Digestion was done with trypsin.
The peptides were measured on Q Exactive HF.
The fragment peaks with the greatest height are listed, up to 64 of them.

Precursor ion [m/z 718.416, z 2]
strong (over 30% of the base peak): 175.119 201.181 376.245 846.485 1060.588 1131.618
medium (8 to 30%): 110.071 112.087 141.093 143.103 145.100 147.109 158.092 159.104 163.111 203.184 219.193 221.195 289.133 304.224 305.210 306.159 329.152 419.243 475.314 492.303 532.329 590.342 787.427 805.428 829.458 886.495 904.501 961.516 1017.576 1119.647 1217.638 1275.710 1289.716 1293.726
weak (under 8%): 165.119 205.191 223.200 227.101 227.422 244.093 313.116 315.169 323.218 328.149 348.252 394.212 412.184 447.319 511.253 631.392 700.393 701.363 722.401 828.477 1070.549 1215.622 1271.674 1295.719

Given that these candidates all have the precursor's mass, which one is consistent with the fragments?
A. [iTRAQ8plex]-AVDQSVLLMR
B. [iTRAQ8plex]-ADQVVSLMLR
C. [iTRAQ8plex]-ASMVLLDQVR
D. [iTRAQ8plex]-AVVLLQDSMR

Select A ([iTRAQ8plex]-AVDQSVLLMR). b and y ions matched in the spectrum: 14 for A, 7 for B, 3 for C and 6 for D.

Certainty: 99%
Marked peaks:
| m/z | ion |
|---|---|
| 112.087 | immonium R-17 |
| 158.092 | y1-17 |
| 175.119 | y1 |
| 244.093 | internal DQ |
| 289.133 | y2-17 |
| 305.210 | whole tag |
| 306.159 | y2 |
| 348.252 | a1 |
| 376.245 | b1 |
| 419.243 | y3 |
| 447.319 | a2 |
| 475.314 | b2 |
| 532.329 | y4 |
| 590.342 | b3 |
| 631.392 | y5 |
| 700.393 | b4-18 |
| 701.363 | b4-17 |
| 787.427 | b5-18 |
| 805.428 | b5 |
| 828.477 | y7-18 |
| 829.458 | y7-17 |
| 846.485 | y7 |
| 886.495 | b6-18 |
| 904.501 | b6 |
| 961.516 | y8 |
| 1017.576 | b7 |
| 1060.588 | y9 |